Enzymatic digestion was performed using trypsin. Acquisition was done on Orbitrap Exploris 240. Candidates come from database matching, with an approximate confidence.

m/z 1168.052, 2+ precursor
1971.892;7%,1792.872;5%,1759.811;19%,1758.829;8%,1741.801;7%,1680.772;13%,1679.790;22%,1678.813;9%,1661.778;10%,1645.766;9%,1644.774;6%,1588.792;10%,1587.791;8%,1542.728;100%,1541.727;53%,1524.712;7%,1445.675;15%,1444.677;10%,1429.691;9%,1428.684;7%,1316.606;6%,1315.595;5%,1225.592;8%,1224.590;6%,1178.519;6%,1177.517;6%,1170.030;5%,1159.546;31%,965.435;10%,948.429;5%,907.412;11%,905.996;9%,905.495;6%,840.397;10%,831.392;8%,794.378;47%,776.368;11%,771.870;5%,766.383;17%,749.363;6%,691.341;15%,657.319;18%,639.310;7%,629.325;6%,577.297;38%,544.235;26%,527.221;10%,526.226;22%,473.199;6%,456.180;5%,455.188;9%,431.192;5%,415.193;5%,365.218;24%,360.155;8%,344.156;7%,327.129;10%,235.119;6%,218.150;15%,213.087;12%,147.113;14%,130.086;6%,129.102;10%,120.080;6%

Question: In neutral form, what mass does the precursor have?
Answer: The expression (m/z − 1.00728) × 2 evaluates to 2334.089 Da.

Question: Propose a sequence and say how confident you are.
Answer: ESGAQAIHPGYGFLSENPDFAK
Match probability: 0.99

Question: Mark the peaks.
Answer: y14 1541.727; b8 794.378; y5 577.297; parent-NH3(2+) 1159.546; b6 544.235; y3 365.218; b6-H2O 526.226; b7 657.319; a8 766.383; y13+i 1445.675; y2 218.150; y6 691.341; y1 147.113; int(PD) 213.087; b8-H2O 776.368; y8 907.412; y1-H2O 129.102; y13 1444.677; b4-H2O 327.129; b5-H2O 455.188; b14+i 1429.691; b16+i 1645.766; y11+i 1225.592; int(PDF) 360.155; b7-H2O 639.310; b14 1428.684; y14-NH3 1524.712; int(SGAQ) 344.156; y11 1224.590; b15-H2O(2+) 749.363; Imm-F 120.080; y1-NH3 130.086; int(HP) 235.119; b5 473.199; b13+i 1316.606; b16 1644.774; a7 629.325; int(PDFA) 431.192; b13 1315.595

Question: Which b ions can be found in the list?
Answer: b5, b6, b7, b8, b13, b14 and b16.